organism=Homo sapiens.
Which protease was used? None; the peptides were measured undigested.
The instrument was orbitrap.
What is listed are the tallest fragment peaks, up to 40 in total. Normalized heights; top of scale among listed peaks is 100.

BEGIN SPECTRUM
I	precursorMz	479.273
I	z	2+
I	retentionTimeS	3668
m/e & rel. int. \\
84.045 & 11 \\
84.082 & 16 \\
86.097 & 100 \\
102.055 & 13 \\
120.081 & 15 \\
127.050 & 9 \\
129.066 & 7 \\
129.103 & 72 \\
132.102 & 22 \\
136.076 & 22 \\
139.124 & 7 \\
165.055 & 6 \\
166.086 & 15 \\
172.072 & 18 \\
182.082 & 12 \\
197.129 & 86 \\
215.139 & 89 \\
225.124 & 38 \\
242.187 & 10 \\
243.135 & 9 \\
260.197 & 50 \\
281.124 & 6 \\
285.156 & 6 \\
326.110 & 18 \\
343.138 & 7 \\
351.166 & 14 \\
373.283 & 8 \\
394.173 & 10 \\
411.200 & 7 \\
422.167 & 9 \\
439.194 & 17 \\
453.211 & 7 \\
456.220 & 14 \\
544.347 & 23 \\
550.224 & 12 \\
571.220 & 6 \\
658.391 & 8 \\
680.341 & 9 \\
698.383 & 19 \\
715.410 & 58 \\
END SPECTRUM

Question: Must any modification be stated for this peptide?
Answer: No reportable modification.

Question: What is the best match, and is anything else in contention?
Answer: ELGNGNIKL (0.99)

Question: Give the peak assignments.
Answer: imm(L/I) = 86.097, a2+ = 215.139, y7+ = 715.410, y2+ = 260.197, b2-H2O+ = 225.124, y5+ = 544.347, y1+ = 132.102, y7-NH3+ = 698.383, int(GN) = 172.072, imm(K-NH3) = 84.082, a1+ = 102.055, imm(E-H2O) = 84.045, y2-H2O+ = 242.187, b7-H2O+ = 680.341, b2+ = 243.135, y3+ = 373.283, y6+ = 658.391, b5-H2O+ = 453.211, int(GNGN) = 343.138, int(LGN) = 285.156

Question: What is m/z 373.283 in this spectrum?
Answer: The signal at m/z 373.283 corresponds to y3+, namely the last 3 residues (IKL), charge 1+.

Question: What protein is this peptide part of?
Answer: Proliferating cell nuclear antigen (PCNA, P12004), residues 174 to 182.

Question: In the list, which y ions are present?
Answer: y1, y2, y3, y5, y6 and y7.

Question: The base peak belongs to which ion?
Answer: m/z 86.097 is assigned as imm(L/I), that is, the immonium ion of leucine or isoleucine.